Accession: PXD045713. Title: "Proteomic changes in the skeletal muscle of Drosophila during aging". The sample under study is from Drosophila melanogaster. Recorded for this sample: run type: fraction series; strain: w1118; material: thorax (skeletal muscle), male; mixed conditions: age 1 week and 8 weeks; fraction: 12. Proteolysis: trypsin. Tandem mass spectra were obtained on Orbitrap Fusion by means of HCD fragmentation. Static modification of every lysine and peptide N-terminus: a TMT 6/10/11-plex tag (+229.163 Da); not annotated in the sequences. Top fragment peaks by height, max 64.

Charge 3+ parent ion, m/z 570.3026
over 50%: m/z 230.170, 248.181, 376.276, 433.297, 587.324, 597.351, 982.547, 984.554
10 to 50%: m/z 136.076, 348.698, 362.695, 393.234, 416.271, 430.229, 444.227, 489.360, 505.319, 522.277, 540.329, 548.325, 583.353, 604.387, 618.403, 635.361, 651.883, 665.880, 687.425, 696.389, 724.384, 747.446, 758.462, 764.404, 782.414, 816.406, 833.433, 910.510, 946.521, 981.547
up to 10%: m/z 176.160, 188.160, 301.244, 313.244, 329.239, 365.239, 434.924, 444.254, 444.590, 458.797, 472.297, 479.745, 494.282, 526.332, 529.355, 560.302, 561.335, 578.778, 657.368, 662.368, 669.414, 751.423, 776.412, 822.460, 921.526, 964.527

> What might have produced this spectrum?
LEDHYAM[Oxidation]DIK
Probability: 99%

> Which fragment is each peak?
376.28,y_1 +K
489.36,y_2 +I
604.39,y_3 +D
751.42,y_4 +M[Oxidation]
822.46,y_5 +A
472.30,b_2 +LE
587.32,b_3 +D
724.38,b_4 +H
362.70,b_4²⁺
444.23,b_5²⁺ +Y
479.75,b_6²⁺ +A
687.43,y_4-CH4SO
758.46,y_5-CH4SO
921.53,y_6-CH4SO
696.39,a_4
136.08,immonium Y
230.17,tag ion

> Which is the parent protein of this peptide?
Autophagy-related 18a, isoform E (Atg18a, M9PER1), residues 366 to 375.

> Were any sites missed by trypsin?
Missed sites: 0.